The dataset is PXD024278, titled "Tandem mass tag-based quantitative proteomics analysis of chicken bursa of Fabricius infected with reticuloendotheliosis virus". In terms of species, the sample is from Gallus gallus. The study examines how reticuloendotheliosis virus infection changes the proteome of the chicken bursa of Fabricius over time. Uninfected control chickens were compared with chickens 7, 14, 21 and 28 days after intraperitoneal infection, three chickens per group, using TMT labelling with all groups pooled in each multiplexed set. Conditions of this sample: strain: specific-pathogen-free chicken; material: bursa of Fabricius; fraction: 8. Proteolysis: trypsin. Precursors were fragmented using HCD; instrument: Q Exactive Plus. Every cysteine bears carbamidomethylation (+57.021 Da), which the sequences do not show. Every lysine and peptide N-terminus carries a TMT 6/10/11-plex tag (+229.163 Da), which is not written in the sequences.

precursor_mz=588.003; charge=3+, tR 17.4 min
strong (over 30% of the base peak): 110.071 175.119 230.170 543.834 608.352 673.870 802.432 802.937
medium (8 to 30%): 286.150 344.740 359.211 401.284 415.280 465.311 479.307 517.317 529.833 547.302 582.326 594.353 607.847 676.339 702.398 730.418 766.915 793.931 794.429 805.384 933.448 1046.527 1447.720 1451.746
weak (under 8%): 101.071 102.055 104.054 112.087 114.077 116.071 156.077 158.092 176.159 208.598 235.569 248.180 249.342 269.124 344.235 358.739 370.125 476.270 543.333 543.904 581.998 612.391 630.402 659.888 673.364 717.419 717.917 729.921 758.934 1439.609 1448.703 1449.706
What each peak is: y1 +R at 175.119, y4 +MLQ at 547.302, y5 +E at 676.339, y6 +E at 805.384, y7 +Q at 933.448, y8 +L at 1046.527, y9++ +K at 702.398, b1 +E at 359.211, b2++ +K at 358.739, b3++ +L at 415.280, b4++ +Q at 479.307, b5++ +E at 543.834, b6++ +E at 608.352, b7++ +M at 673.870, b8++ +L at 730.418, y1-NH3 at 158.092, y2-NH3 at 286.150, prec-H2O+++ at 581.998, prec-NH3+++ at 582.326, immonium Q at 101.071, immonium E at 102.055, immonium M at 104.054, immonium R-NH3 at 112.087, whole tag at 230.170
Candidate: EKLQEEMLQR (confidence 0.99)
Elemental formula: C70[13C]8H134N18[15N]2O23S
Cleavages seen: 9 of 9
Measured neutral mass: 1760.987 Da
Order not fixed by the main ion series: none